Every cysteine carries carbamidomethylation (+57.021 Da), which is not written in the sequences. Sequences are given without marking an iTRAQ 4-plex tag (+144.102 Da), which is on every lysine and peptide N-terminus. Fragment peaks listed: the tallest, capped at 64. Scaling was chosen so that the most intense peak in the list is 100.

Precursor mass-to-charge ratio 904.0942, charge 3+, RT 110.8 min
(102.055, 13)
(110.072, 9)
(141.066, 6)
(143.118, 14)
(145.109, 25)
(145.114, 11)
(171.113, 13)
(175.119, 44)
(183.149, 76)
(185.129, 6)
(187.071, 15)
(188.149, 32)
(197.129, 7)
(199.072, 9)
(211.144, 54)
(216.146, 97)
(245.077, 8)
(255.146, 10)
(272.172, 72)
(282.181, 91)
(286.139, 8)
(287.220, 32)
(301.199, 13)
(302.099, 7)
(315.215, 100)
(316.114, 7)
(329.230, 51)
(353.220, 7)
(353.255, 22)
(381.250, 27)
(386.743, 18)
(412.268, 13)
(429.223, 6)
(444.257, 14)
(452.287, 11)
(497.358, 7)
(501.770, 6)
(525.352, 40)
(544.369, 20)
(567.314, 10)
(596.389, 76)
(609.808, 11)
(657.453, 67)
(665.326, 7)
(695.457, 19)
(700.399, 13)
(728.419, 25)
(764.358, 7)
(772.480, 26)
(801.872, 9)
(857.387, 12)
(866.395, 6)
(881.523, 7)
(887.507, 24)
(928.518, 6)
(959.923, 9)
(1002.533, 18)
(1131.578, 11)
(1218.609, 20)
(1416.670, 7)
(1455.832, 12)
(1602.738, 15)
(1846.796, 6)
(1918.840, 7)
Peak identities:
175.119 y1 +R
272.172 y2 +P
544.369 y3 +K
657.453 y4 +L
329.230 y4^2
772.480 y5 +D
386.743 y5^2
887.507 y6 +D
444.257 y6^2
1002.533 y7 +D
501.770 y7^2
1131.578 y8 +E
1218.609 y9 +S
609.808 y9^2
216.146 b1 +A
315.215 b2 +V
412.268 b3 +P
525.352 b4 +I
596.389 b5 +A
695.457 b6 +V
881.523 b8 +AD
255.146 y2-NH3
665.326 y10-H2O^2
1416.670 y11-H3PO4
1602.738 y13-H3PO4
801.872 y13-H3PO4^2
866.395 y14-H3PO4^2
1846.796 y15-H3PO4
188.149 a1
287.220 a2
497.358 a4
143.118 int. AV-CO
171.113 int. AV
183.149 int. PI-CO
185.129 int. IA
187.071 int. AD
197.129 int. VP
211.144 int. PI
245.077 int. DE
282.181 int. PIA
286.139 int. VAD
302.099 int. DEG
316.114 int. ADE
381.250 int. VPIA
452.287 int. PIAVA
567.314 int. PIAVAD
102.055 E immonium
145.109 cleaved tag
Top hit: AVPIAVADEGES[Phospho]ESEDDDLKPR
Estimated probability: 0.95
Modifications: phosphorylation on S12; Error: -0.7 ppm; Share of listed intensity explained: 88%; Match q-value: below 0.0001; Residues whose order the peaks leave open: A7-D8, E9-E13

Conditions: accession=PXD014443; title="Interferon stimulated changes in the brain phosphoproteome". The sample analysed here came from Mus musculus. Sample conditions: material: primary astrocytes; extract: singly phosphorylated peptides; fraction: 2. Enzymatic digestion was performed using trypsin. Instrument = Q Exactive.